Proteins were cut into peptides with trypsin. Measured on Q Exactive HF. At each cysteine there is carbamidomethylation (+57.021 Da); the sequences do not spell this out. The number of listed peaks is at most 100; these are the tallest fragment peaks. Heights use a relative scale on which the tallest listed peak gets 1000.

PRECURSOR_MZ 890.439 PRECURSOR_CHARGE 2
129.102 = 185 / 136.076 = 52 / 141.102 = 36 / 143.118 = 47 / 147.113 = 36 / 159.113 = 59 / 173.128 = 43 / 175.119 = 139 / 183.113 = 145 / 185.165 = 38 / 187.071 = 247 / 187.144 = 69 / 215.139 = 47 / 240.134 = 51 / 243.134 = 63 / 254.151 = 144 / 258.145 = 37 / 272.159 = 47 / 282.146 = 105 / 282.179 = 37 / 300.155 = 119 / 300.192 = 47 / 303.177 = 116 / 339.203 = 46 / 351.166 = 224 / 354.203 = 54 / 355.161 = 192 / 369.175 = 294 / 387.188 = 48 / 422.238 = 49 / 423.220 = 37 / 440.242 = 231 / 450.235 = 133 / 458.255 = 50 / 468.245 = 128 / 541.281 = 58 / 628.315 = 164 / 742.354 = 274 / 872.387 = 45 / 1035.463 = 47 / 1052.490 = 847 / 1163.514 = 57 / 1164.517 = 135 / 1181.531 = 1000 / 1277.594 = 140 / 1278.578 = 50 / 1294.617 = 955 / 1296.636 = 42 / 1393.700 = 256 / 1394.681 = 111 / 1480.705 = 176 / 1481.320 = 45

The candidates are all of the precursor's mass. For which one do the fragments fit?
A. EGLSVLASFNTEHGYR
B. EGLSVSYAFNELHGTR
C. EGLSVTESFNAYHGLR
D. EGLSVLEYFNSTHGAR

D, EGLSVLEYFNSTHGAR.

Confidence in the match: confident
Peak labels: 1181.531 = y10 | 1294.617 = y11 | 1052.490 = y9 | 369.175 = b4-H2O | 742.354 = y7 | 1393.700 = y12 | 187.071 = b2 | 1480.705 = y13 | 628.315 = y6 | 1277.594 = y11-NH3 | 175.119 = y1 | 1164.517 = y10-NH3 | 468.245 = b5-H2O | 300.155 = b3 | 303.177 = y3 | 282.146 = b3-H2O | 243.134 = int LE | 541.281 = y5 | 1163.514 = y10-H2O | 136.076 = Y immonium | 240.134 = int GLS-H2O | 387.188 = b4 | 272.159 = a3 | 300.192 = int LSV | 215.139 = int LE-CO | 1035.463 = y9-NH3 | 282.179 = int LSV-H2O | 258.145 = int GLS